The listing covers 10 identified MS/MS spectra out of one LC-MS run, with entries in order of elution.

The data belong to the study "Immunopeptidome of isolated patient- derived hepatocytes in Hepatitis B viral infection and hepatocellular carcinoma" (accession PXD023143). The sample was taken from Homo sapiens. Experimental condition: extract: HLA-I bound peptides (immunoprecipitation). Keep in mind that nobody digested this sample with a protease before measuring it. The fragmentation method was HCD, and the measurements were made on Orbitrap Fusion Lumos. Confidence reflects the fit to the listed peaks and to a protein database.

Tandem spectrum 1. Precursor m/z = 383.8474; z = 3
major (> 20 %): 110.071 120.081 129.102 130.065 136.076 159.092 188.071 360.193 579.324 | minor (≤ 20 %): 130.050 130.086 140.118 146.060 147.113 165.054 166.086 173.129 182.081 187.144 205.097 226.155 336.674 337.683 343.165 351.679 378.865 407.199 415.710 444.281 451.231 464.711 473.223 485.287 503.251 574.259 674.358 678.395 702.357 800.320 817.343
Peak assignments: 205.097: y(1), 702.357: b(7), 351.679: b(7)(2+), 415.710: b(8)(2+), 473.223: b(9)(2+), 343.165: b(7)-NH3(2+), 407.199: b(8)-NH3(2+), 464.711: b(9)-NH3(2+), 674.358: a(7), 159.092: immonium W
Proposed sequence: KSRGSGEQDW (0.90)
Formula: C47H72N16O18
Precursor mass error: -0.6 ppm
Order not shown by the fragments: K1-E7

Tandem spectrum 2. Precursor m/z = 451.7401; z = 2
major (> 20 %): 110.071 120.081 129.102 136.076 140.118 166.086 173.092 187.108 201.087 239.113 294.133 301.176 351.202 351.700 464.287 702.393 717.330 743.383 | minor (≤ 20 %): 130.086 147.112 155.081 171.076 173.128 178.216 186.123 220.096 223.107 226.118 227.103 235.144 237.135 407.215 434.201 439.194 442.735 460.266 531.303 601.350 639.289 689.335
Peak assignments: 166.086: y(1), 223.107: y(2), 351.202: y(3), 464.287: y(4), 601.350: y(5), 301.176: y(5)(2+), 702.393: y(6), 351.700: y(6)(2+), 201.087: b(2), 439.194: b(4), 407.215: y(7)-H2O(2+), 173.092: a(2), 442.735: prec-H2O(2+), 186.123: internal-KG, 239.113: internal-TH, 110.071: immonium H, 120.081: immonium F
Proposed sequence: AETHIKGF (0.99)
Formula: C41H63N11O12
Precursor mass error: -0.1 ppm
Order not shown by the fragments: A1-E2

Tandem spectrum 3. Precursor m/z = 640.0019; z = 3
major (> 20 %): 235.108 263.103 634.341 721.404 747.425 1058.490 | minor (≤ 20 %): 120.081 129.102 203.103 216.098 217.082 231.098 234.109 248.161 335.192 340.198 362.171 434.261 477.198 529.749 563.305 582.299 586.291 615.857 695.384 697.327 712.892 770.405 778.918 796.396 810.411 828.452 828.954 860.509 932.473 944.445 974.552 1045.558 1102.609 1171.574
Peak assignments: 248.161: y(2), 335.192: y(3), 434.261: y(4), 563.305: y(5), 634.341: y(6), 747.425: y(7), 860.509: y(8), 974.552: y(9), 1102.609: y(10), 615.857: y(11)(2+), 721.404: y(13)(2+), 778.918: y(14)(2+), 828.452: y(15)(2+), 263.103: b(2), 362.171: b(3), 477.198: b(4), 944.445: b(8), 1058.490: b(9), 529.749: b(9)(2+), 1171.574: b(10), 586.291: b(10)(2+), 129.102: y(1)-H2O, 712.892: y(13)-NH3(2+), 770.405: y(14)-NH3(2+), 235.108: a(2), 340.198: internal-PNK, 582.299: internal-PNKQN, 695.384: internal-PNKQNL, 120.081: immonium F, 828.954: y(15)(2+)+i
Proposed sequence: DFVDPNKQNLIAEVSTK (0.99)
Formula: C84H136N22O29
Precursor mass error: -0.3 ppm
Order not shown by the fragments: D1-F2, P5-N6, T16-K17

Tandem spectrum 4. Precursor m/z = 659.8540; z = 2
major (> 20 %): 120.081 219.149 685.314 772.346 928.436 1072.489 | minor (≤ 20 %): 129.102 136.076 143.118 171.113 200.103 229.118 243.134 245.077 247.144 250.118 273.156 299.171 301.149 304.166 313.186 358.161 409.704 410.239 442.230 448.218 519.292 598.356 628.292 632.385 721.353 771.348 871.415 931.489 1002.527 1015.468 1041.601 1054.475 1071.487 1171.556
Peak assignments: 598.356: y(6), 1041.601: y(10), 721.353: b(6), 409.704: b(7)(2+), 931.489: b(8), 1002.527: b(9), 171.113: y(2)-H2O, 299.171: y(3)-H2O, 250.118: a(2), 136.076: immonium Y
Proposed sequence: NYSKDLPLAQGI (0.90)
Formula: C59H95N15O19
Precursor mass error: +0.4 ppm
Order not shown by the fragments: N1-Y2, S3-L6, Q10-I12

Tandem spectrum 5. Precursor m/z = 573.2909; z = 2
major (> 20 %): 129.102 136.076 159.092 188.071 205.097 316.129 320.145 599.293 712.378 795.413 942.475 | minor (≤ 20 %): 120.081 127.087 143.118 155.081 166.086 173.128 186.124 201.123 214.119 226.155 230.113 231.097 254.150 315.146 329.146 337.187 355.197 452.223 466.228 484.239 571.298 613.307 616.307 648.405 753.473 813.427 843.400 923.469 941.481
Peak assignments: 205.097: y(1), 201.123: b(2), 452.223: b(4), 599.293: b(5), 712.378: b(6), 813.427: b(7), 941.481: b(8), 315.146: y(2)-H2O, 316.129: y(2)-NH3, 795.413: b(7)-H2O, 923.469: b(8)-H2O, 173.128: a(2), 571.298: a(5), 120.081: immonium F, 159.092: immonium W
Proposed sequence: VTNHFITQW (0.99)
Formula: C54H76N14O14
Precursor mass error: +0.6 ppm
Order not shown by the fragments: V1-T2, N3-H4

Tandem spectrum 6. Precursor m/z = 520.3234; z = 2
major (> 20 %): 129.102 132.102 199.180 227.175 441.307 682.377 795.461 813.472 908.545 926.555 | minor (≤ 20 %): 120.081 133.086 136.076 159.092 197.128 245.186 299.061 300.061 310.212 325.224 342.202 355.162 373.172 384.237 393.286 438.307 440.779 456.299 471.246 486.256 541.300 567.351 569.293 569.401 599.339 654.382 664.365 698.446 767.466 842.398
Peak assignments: 132.102: y(1), 245.186: y(2), 441.307: y(4), 569.401: y(5), 698.446: y(6), 813.472: y(7), 926.555: y(8), 227.175: b(2), 342.202: b(3), 471.246: b(4), 599.339: b(5), 795.461: b(7), 908.545: b(8), 199.180: a(2), 767.466: a(7), 197.128: internal-PV, 310.212: internal-PVI, 325.224: internal-KPV, 355.162: internal-DEK-H2O, 373.172: internal-DEK, 438.307: internal-KPVI, 486.256: internal-LDEK
Proposed sequence: ILDEKPVII (0.99)
Formula: C49H86N10O14
Precursor mass error: -0.2 ppm
Order not shown by the fragments: P6-V7

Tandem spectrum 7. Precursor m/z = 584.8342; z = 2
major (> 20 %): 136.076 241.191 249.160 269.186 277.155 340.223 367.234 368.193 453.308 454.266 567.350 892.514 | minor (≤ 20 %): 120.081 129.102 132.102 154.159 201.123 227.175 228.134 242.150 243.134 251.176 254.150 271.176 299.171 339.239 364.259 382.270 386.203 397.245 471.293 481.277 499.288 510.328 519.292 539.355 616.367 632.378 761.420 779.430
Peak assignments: 132.102: y(1), 616.367: y(5), 779.430: y(6), 892.514: y(7), 277.155: b(2), 519.292: b(8)(2+), 243.134: y(2)-H2O, 761.420: y(6)-H2O, 249.160: a(2), 136.076: immonium Y
Proposed sequence: YLLYKNLEL (0.98)
Formula: C57H89N11O15
Precursor mass error: -0.1 ppm
Order not shown by the fragments: Y1-L2, K5-E8

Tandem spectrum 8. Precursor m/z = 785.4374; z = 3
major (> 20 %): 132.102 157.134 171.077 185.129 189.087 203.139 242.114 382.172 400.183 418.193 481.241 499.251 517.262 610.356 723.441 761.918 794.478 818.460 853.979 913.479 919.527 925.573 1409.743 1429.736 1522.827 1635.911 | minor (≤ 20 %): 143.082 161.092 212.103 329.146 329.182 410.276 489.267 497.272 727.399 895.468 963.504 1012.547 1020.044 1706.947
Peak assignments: 132.102: y(1), 203.139: y(2), 925.573: y(9), 919.527: y(17)(2+), 189.087: b(2), 418.193: b(5), 517.262: b(6), 727.399: b(8), 1429.736: b(14), 963.504: b(19)(2+), 1020.044: b(20)(2+), 185.129: y(2)-H2O, 171.077: b(2)-H2O, 242.114: b(3)-H2O, 329.146: b(4)-H2O, 400.183: b(5)-H2O, 499.251: b(6)-H2O, 161.092: a(2), 489.267: a(6), 329.182: internal-ASAV, 410.276: internal-PLAK, 497.272: internal-PKDVG, 610.356: internal-PKDVGI
Proposed sequence: STASAVPLAKTDTWPKDVGILAL (0.90)
Formula: C107H176N26O33
Precursor mass error: +0.4 ppm
Order not shown by the fragments: S1-T2, A3-A5, P7-L8, A9-W14, P15-G19

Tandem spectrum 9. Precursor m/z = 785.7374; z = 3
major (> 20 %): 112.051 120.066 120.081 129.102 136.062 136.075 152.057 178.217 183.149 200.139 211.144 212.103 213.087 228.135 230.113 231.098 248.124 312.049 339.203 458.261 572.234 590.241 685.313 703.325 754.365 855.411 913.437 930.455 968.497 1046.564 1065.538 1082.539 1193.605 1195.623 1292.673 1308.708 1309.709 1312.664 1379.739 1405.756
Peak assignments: 120.066: y(1), 248.124: y(2), 458.261: y(4), 1312.664: y(12), 590.241: b(6), 703.325: b(7), 930.455: b(9), 230.113: y(2)-H2O, 231.098: y(2)-NH3, 1193.605: y(11)-H2O, 572.234: b(6)-H2O, 685.313: b(7)-H2O, 183.149: internal-PL-CO, 200.139: internal-LN-CO, 211.144: internal-PL, 228.135: internal-LN, 339.203: internal-PLQ, 120.081: immonium F
Proposed sequence: SSQSEALLNITNNGIHFAPLQT (0.90)
Formula: C102H163N29O35
Precursor mass error: +1.6 ppm
Order not shown by the fragments: S1-A6, L8-N9, T11-A18, P19-L20

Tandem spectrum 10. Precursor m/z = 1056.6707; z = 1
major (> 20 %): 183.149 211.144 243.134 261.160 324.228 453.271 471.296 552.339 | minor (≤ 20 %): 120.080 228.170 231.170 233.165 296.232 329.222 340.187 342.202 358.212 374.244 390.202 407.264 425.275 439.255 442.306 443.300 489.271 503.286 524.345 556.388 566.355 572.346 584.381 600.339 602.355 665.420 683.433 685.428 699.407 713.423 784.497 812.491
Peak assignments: 231.170: y(2), 683.433: y(6), 261.160: b(2), 374.244: b(3), 471.296: b(4), 584.381: b(5), 342.202: y(3)-H2O, 665.420: y(6)-H2O, 233.165: a(2), 443.300: a(4), 556.388: a(5), 324.228: internal-LIP, 453.271: internal-PILE, 552.339: internal-PILEV, 120.080: immonium F
Proposed sequence: FLIPILEVL (0.98)
Formula: C54H89N9O12
Precursor mass error: +0.3 ppm
Order not shown by the fragments: F1-L2, L6-E7, V8-L9